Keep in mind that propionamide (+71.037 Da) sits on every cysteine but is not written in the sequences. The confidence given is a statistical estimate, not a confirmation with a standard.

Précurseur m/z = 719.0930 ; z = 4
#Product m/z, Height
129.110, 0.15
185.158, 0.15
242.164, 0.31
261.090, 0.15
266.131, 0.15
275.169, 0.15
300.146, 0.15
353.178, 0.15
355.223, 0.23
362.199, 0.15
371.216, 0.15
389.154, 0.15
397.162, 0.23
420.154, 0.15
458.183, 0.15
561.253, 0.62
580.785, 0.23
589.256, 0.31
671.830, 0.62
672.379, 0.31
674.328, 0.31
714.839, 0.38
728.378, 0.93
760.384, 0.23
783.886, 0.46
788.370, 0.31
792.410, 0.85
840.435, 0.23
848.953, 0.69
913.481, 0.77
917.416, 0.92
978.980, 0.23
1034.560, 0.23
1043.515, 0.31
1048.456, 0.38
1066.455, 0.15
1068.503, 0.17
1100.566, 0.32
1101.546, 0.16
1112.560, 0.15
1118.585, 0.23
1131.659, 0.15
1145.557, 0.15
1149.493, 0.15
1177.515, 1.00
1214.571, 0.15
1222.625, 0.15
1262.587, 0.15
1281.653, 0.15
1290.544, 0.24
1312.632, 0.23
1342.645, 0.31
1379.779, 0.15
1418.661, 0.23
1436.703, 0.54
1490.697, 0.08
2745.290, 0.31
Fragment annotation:
  275.169 y2
  561.253 y5-NH3
  589.256 b10^2
  671.830 y12^2
  674.328 b6
  714.839 prec-NH3^4
  728.378 y13^2
  783.886 y14-NH3^2
  788.370 b7
  792.410 y14^2
  840.435 y15-NH3^2
  848.953 y15^2
  913.481 y16^2
  917.416 b8
  978.980 y17^2
  1043.515 y18^2
  1048.456 b9
  1100.566 y10-H2O
  1101.546 y10-NH3
  1118.585 y10
  1177.515 b10
  1214.571 y21^2
  1342.645 y12
  1418.661 b12
  2745.290 y24
Peptide call: KMEGDLNEMEIQLSHANRQASESQK
P(correct): 99%
Mods: none
Molecular formula: C116H193N37O44S2
Error: -0.5 ppm
Share of listed intensity explained: 65%
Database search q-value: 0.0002
Measured neutral mass: 2872.343 Da

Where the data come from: Derived from Dicentrarchus labrax. Experimental condition: run type: pooled QC. Digestion: trypsin. Spectra were acquired on TripleTOF 5600.